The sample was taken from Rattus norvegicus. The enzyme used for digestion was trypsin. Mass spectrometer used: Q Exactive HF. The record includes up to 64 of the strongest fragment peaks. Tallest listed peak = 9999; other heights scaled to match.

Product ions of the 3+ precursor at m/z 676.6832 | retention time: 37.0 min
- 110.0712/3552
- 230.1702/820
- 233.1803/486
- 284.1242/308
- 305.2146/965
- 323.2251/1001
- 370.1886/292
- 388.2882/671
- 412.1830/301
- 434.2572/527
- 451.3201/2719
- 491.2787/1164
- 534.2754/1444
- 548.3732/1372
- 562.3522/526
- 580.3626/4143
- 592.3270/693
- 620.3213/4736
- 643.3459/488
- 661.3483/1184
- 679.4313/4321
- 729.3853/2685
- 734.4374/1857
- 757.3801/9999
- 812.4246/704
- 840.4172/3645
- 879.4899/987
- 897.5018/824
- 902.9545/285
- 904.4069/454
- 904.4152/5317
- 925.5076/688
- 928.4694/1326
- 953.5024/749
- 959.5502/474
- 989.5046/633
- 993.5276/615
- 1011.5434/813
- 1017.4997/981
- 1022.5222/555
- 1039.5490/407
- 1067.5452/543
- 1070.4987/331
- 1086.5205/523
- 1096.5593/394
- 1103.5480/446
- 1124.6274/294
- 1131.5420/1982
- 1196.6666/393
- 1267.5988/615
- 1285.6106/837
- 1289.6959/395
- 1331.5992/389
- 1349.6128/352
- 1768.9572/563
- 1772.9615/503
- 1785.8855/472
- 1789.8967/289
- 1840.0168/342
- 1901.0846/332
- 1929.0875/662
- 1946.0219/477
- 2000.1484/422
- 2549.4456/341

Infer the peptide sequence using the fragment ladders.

With a charge of 3+, the precursor at m/z 676.6832 amounts to 2027.028 Da as a neutral molecule.

The y series goes from the C-terminus, and its starting value is water plus a proton (19.018):
y1 451.3201: +432.3023 = K(+304.21)
y2 580.3626: +129.0425 = E
y3 679.4313: +99.0687 = V
y 897.5018: +218.0705 = a mass that would fit A + M(+15.99), or M + S
y 1011.5434: +114.0416 = N
y 1124.6274: +113.0840 = L/I
Step from the final y ion to the whole peptide (MH+): 903.41 = a gap that this step does not resolve

Beginning at a proton (1.007), read the b ions from the N-terminus:
b1 434.2572: +433.2499 = E with the terminal +304.21
b2 491.2787: +57.0215 = G
b3 620.3213: +129.0426 = E
b4 757.3801: +137.0588 = H
b5 904.4152: +147.0351 = M(+15.99)
b6 1017.4997: +113.0845 = L/I
b7 1131.5420: +114.0423 = N
b 1349.6128: +218.0708 = a mass that would fit A + M(+15.99), or M + S
Going from the last b ion to the whole peptide (MH+ minus water): 660.41 = a gap that this step does not resolve

So far the sequence reads (tmtpro)-EGEHM(ox)LN{218.0708}VEK(tmtpro), with masses in place of the unread parts. Mass does not tell L from I, so L stands for either.

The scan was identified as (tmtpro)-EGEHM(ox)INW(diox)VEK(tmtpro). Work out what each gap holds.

218.0708: W(diox), 218.069 by calculation
The whole peptide comes to 2027.028 Da, against 2027.028 measured.

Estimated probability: 0.90
Ion assignments: 757.3801 -> b4, 904.4152 -> b5, 620.3213 -> b3, 679.4313 -> y3, 580.3626 -> y2, 840.4172 -> b5-CH4SO, 110.0712 -> H immonium, 451.3201 -> y1, 729.3853 -> a4, 1131.5420 -> b7, 491.2787 -> b2, 879.4899 -> y4-H2O, 1017.4997 -> b6, 305.2146 -> intact tag, 1285.6106 -> b8-CH4SO, 897.5018 -> y4, 1011.5434 -> y5, 953.5024 -> b6-CH4SO, 592.3270 -> a3, 989.5046 -> a6, 993.5276 -> y5-H2O, 1067.5452 -> b7-CH4SO, 434.2572 -> b1, 562.3522 -> y2-H2O, 1103.5480 -> a7, 1331.5992 -> b8-H2O, 1349.6128 -> b8, 1124.6274 -> y6, 370.1886 -> b4-H2O++